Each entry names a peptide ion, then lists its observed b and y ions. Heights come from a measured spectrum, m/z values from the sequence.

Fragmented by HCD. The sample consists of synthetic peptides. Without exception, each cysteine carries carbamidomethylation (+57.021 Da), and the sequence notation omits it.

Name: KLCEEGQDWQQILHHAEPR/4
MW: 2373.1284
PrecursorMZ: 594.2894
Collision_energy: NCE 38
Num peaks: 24
175.119 26 y1
242.186 6 b2
272.172 100 y2
305.159 27 y5^2+
373.688 28 y6^2+
401.214 12 y3
402.217 15 b3
430.230 10 y7^2+
472.251 42 y4
486.772 10 y8^2+
531.260 15 b4
550.802 9 y9^2+
609.310 73 y5
614.831 5 y10^2+
660.302 18 b5
707.871 4 y11^2+
717.324 18 b6
746.369 52 y6
829.413 4 y13^2+
845.382 9 b7
859.453 41 y7
960.409 33 b8
972.537 14 y8
1100.596 4 y9

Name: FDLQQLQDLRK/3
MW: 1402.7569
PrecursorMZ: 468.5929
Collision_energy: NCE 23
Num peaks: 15
263.103 24 b2
330.195 1 y5^2+
376.187 3 b3
386.737 3 y6^2+
416.298 3 y3
450.767 10 y7^2+
504.245 2 b4
514.796 20 y8^2+
531.325 5 y4
571.338 100 y9^2+
628.852 80 y10^2+
632.304 3 b5
659.383 7 y5
772.468 3 y6
900.526 3 y7

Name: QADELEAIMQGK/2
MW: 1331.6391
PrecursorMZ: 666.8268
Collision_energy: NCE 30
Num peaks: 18
147.113 20 y1
200.103 25 b2
204.134 60 y2
315.130 9 b3
332.193 46 y3
444.173 7 b4
463.233 99 y4
557.257 2 b5
576.317 44 y5
647.354 93 y6
686.299 2 b6
757.336 5 b7
776.397 100 y7
889.481 50 y8
1018.524 16 y9
1133.551 46 y10
1186.541 2 b11
1204.588 12 y11

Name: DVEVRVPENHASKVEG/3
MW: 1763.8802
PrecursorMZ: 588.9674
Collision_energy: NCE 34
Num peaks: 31
205.082 29 y2
215.103 100 b2
300.161 9 b5^2+
304.150 15 y3
344.145 32 b3
349.695 3 b6^2+
364.190 59 y7^2+
421.212 26 y8^2+
432.245 21 y4
443.214 6 b4
519.277 41 y5
534.259 15 y10^2+
583.794 6 y11^2+
588.294 59 b10^2+
590.314 41 y6
599.315 41 b5
623.812 41 b11^2+
661.844 6 y12^2+
667.328 38 b12^2+
698.383 35 b6
711.378 24 y13^2+
727.373 15 y7
731.376 35 b13^2+
775.900 35 y14^2+
780.910 12 b14^2+
825.434 9 y15^2+
841.416 6 y8
845.431 6 b15^2+
924.479 41 b8
1038.521 82 b9
1067.512 6 y10

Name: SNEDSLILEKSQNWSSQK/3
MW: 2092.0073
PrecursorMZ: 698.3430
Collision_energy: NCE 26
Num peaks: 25
147.113 3 y1
202.082 58 b2
275.171 3 y2
331.125 17 b3
362.203 6 y3
446.152 8 b4
449.235 11 y4
533.184 5 b5
546.775 19 y9^2+
635.315 7 y5
646.268 7 b6
667.839 77 y11^2+
724.381 87 y12^2+
749.358 11 y6
759.352 5 b7
780.923 35 y13^2+
824.439 58 y14^2+
877.416 5 y7
881.952 75 y15^2+
946.473 100 y16^2+
964.448 18 y8
1003.495 5 y17^2+
1092.543 6 y9
1221.586 7 y10
1334.670 5 y11

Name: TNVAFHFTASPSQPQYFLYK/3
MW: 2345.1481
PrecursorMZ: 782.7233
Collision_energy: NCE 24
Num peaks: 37
147.113 5 y1
216.098 24 b2
310.176 8 y2
315.166 8 b3
386.203 2 b4
423.260 5 y3
479.755 57 y7^2+
495.246 2 b9^2+
538.762 4 b10^2+
543.785 2 y8^2+
570.329 6 y4
587.288 5 b11^2+
630.804 7 b12^2+
635.827 39 y10^2+
670.331 5 b6
679.343 6 y11^2+
694.833 6 b13^2+
733.392 8 y5
765.385 1 y13^2+
817.399 5 b7
861.451 5 y6
888.921 1 b16^2+
907.449 2 y15^2+
918.447 5 b8
958.503 100 y7
962.455 1 b17^2+
980.983 2 y16^2+
989.484 12 b9
1016.502 5 y17^2+
1066.036 6 y18^2+
1076.516 37 b10
1086.562 6 y8
1173.594 7 y9
1260.601 4 b12
1270.647 8 y10
1357.679 2 y11
1388.659 9 b13

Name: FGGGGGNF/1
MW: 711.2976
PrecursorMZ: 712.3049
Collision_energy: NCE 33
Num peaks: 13
166.086 27 y1
205.097 44 b2
262.119 62 b3
280.129 69 y2
319.140 65 b4
337.151 25 y3
376.162 62 b5
394.172 27 y4
433.183 100 b6
451.194 22 y5
508.215 38 y6
547.226 100 b7
565.237 42 y7

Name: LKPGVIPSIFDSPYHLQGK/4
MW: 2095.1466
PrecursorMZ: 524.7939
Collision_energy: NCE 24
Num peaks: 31
204.134 3 y2
242.186 12 b2
248.168 1 b5^2+
304.710 7 b6^2+
332.193 2 y3
339.239 7 b3
353.237 2 b7^2+
396.753 1 b8^2+
397.865 5 y10^3+
421.730 6 y7^2+
435.559 2 y11^3+
445.277 3 y4
465.246 20 y8^2+
495.329 24 b5
496.921 100 y13^3+
522.759 12 y9^2+
534.616 2 y14^3+
582.336 3 y5
596.293 43 y10^2+
608.413 20 b6
618.996 18 y17^3+
652.835 16 y11^2+
696.351 21 y12^2+
744.878 74 y13^2+
792.498 7 b8
801.420 2 y14^2+
842.452 6 y7
905.582 3 b9
929.484 5 y8
1044.511 4 y9
1191.579 4 y10

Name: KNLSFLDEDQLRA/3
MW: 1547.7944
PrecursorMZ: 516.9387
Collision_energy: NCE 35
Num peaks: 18
243.145 10 b2
244.153 3 y4^2+
246.156 35 y2
301.666 2 y5^2+
356.229 16 b3
359.240 47 y3
409.724 1 b7^2+
443.261 17 b4
487.299 65 y4
590.330 100 b5
602.326 81 y5
703.414 19 b6
731.368 47 y6
818.441 21 b7
846.395 64 y7
947.483 1 b8
959.479 4 y8
1062.510 2 b9

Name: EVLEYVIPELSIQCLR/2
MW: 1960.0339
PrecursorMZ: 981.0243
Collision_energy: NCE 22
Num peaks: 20
175.119 1 y1
229.118 2 b2
342.202 3 b3
448.234 2 y3
471.245 7 b4
558.298 1 y9^2+
576.292 3 y4
634.308 12 b5
689.376 2 y5
733.377 41 b6
776.408 6 y6
846.461 42 b7
866.969 1 y14^2+
889.492 2 y7
1018.535 2 y8
1115.588 100 y9
1185.640 2 b10
1228.672 21 y10
1327.740 7 y11
1490.804 3 y12

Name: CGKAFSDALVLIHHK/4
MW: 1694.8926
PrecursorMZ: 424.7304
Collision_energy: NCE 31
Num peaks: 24
147.113 39 y1
218.059 3 b2
267.661 5 y4^2+
284.172 76 y2
324.203 23 y5^2+
346.154 4 b3
373.737 32 y6^2+
383.663 22 b7^2+
417.191 22 b4
419.182 29 b8^2+
421.231 76 y3
430.279 19 y7^2+
465.798 15 y8^2+
475.724 9 b9^2+
523.311 4 y9^2+
534.315 62 y4
564.260 16 b5
566.827 9 y10^2+
647.399 100 y5
746.467 55 y6
766.319 21 b7
837.356 56 b8
859.551 5 y7
950.440 34 b9

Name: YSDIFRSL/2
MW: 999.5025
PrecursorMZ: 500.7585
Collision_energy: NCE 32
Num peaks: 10
132.102 5 y1
219.134 3 y2
251.103 14 b2
366.130 15 b3
375.235 8 y3
522.303 51 y4
635.388 43 y5
750.414 91 y6
782.383 1 b6
837.446 100 y7

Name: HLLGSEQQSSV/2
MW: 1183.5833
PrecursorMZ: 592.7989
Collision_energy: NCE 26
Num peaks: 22
118.086 16 y1
205.118 73 y2
251.150 22 b2
292.150 33 y3
319.169 9 b6^2+
364.234 16 b3
383.198 38 b7^2+
420.209 12 y4
421.256 9 b4
447.227 49 b8^2+
490.743 46 b9^2+
508.288 19 b5
534.259 4 b10^2+
548.267 4 y5
637.330 58 b6
677.310 2 y6
765.389 95 b7
821.364 2 y8
893.448 100 b8
934.448 4 y9
980.480 72 b9
1067.512 13 b10